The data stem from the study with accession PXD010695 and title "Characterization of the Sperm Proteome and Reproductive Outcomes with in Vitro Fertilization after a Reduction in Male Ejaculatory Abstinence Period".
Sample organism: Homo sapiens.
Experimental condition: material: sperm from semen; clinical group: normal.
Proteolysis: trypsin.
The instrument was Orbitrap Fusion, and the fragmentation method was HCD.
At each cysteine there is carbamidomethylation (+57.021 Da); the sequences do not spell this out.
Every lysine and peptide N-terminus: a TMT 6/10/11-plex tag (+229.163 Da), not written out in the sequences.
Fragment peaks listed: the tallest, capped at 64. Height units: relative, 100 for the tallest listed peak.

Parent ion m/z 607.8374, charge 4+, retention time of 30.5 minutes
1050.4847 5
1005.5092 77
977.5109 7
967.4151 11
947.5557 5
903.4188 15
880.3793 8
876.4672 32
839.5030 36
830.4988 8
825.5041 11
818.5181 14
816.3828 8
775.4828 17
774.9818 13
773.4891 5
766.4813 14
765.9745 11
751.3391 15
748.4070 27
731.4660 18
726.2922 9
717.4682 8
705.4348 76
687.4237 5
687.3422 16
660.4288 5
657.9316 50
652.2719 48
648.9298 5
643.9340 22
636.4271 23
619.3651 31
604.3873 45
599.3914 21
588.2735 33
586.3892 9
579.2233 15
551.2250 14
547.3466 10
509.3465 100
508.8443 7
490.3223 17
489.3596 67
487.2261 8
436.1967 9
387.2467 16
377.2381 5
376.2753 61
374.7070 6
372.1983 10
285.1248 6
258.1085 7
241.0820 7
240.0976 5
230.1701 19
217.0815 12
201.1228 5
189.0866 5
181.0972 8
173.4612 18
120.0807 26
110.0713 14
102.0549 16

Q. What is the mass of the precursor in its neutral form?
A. The neutral mass is 2427.320 Da, from (m/z − 1.00728) × 4.

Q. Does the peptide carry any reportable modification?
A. Yes, it has oxidation on M16.

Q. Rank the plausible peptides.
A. GLFIKPTVFSEVTDNM[Oxidation]R - very strong

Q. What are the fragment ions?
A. 436.1967 (y3) | 551.2250 (y4) | 652.2719 (y5) | 751.3391 (y6) | 880.3793 (y7) | 967.4151 (y8) | 547.3466 (b3) | 660.4288 (b4) | 509.3465 (b5++) | 657.9316 (b8++) | 731.4660 (b9++) | 774.9818 (b10++) | 839.5030 (b11++) | 372.1983 (y3-CH4SO) | 487.2261 (y4-CH4SO) | 588.2735 (y5-CH4SO) | 687.3422 (y6-CH4SO) | 816.3828 (y7-CH4SO) | 903.4188 (y8-CH4SO) | 1050.4847 (y9-CH4SO) | 599.3914 (b7-H2O++) | 648.9298 (b8-H2O++) | 765.9745 (b10-H2O++) | 830.4988 (b11-H2O++) | 102.0549 (Imm-E) | 120.0807 (Imm-F) | 230.1701 (tag ion) | 766.4813 (b10-H2O++ 13C) | 775.4828 (b10++ 13C)

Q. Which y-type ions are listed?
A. y3, y4, y5, y6, y7 and y8.

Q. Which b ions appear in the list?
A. b3, b4, b5, b8, b9, b10 and b11.

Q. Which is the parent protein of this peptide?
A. Retinaldehyde dehydrogenase 3 (ALDH1A3, P47895), residues 390 to 406.

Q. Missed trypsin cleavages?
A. Count: 0.